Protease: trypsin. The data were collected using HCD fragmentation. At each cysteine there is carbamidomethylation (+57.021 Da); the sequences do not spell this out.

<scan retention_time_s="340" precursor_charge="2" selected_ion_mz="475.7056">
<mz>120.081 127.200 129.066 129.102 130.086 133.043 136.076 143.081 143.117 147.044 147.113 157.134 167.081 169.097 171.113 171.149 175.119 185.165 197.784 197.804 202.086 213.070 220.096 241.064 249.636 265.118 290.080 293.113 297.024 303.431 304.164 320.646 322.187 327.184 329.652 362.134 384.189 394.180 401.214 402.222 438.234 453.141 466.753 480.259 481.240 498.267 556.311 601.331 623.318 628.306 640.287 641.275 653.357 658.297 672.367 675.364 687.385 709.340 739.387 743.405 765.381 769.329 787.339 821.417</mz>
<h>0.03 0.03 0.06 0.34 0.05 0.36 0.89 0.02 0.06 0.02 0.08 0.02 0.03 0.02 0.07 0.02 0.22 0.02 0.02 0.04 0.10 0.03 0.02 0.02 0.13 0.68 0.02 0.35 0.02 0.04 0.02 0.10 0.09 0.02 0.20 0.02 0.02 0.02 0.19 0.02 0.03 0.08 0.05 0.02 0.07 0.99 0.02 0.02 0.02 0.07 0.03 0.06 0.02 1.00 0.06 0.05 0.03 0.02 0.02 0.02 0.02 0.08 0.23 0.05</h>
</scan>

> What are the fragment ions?
y1 +R (175.119) | y2 +E (304.164) | y3 +P (401.214) | y4 +P (498.267) | y4^2+ (249.636) | y5 +C (658.297) | y5^2+ (329.652) | y6 +E (787.339) | b2 +YE (293.113) | b3 +C (453.141) | y3-17 (384.189) | y4-18 (480.259) | y4-17 (481.240) | y5-18 (640.287) | y5-17 (641.275) | y5-18^2+ (320.646) | y6-18 (769.329) | a2 (265.118) | int. EC (290.080) | immonium C(cam) (133.043) | immonium Y (136.076)

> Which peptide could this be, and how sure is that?
YECPPER [near certain]

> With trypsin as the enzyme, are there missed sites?
The peptide contains none.